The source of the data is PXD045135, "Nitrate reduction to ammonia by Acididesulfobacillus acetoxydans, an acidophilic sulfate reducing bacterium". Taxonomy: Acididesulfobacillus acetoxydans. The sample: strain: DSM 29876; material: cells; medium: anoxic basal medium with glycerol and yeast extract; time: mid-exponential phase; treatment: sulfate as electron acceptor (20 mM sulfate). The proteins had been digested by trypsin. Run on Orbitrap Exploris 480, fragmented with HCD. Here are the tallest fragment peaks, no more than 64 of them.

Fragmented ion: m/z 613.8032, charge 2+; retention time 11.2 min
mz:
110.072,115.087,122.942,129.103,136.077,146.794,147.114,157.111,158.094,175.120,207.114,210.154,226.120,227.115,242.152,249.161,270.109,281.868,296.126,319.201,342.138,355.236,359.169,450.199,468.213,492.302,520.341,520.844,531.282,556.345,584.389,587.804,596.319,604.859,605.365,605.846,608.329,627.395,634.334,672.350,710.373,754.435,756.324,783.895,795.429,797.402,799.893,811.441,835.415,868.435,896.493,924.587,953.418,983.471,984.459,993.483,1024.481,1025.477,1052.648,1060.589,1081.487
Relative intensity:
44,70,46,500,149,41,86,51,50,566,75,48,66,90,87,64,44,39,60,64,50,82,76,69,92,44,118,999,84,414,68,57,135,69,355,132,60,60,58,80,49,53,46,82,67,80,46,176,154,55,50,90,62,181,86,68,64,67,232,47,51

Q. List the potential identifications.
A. SRDAYQTMVR (prob. 0.99)

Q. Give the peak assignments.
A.
ion	m/z
y1	175.120
y8	983.471
imm Y	136.077
b2-NH3	227.115
y6	797.402
b3	359.169
b8	953.418
y5	634.334
y7	868.435
y1-H2O	157.111
y1-NH3	158.094
b3-NH3	342.138

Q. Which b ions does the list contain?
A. b3 and b8.

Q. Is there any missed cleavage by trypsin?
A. n = 1; after R2.